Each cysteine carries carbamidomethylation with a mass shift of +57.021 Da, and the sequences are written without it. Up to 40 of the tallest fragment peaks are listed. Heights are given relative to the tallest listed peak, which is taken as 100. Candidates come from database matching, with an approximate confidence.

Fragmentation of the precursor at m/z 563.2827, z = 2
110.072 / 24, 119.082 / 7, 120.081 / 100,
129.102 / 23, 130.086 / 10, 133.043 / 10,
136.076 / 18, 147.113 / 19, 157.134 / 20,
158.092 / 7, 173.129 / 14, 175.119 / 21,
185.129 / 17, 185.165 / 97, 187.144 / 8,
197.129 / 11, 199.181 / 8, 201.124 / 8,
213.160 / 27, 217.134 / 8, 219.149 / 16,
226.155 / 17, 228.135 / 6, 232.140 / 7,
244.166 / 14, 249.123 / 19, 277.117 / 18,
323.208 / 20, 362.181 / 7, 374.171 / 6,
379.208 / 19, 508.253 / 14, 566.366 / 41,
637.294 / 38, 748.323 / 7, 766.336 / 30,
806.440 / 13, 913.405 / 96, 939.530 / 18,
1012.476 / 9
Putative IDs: {"LVFEEEFGR": "very high"}
Molecular formula: C52H76N12O16; Error: +0.6 ppm; Bonds covered: 8 of 8; Order not shown by the fragments: none
Fragment ions: 120.081 imm F; 158.092 y1-17; 175.119 y1; 185.165 a2; 213.160 b2; 232.140 y2; 249.123 internal FE-28; 277.117 internal FE; 362.181 y3-17; 379.208 y3; 508.253 y4; 637.294 y5; 748.323 y6-18; 766.336 y6; 913.405 y7; 1012.476 y8

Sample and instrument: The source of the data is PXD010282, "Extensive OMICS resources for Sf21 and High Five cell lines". Species in the dataset: Spodoptera frugiperda and Trichoplusia ni. Sample details: strain: Sf21; material: cells; extract: tryptic peptides, high pH reversed-phase prefractionated; method: MaxQuant Andromeda peak list, HCD FTMS. Proteins were subjected to digestion with trypsin. Peaks come from MaxQuant's processed lists, in which most multiply charged fragments are given as 1+.